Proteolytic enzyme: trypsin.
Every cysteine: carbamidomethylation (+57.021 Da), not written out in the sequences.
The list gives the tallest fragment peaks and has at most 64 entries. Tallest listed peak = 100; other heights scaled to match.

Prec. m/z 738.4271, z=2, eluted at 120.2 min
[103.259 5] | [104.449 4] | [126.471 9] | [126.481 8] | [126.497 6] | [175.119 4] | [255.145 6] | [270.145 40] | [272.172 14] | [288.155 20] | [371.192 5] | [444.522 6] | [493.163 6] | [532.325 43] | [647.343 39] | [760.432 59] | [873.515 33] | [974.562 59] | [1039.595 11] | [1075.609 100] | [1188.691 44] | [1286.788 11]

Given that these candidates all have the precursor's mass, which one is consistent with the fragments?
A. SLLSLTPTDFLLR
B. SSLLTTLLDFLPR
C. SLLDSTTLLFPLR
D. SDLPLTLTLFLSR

Answer: B

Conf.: high, 99%
Peak labels:
175.119 y1
255.145 y2-NH3
270.145 b3-H2O
272.172 y2
288.155 b3
532.325 y4
647.343 y5
760.432 y6
873.515 y7
974.562 y8
1075.609 y9
1188.691 y10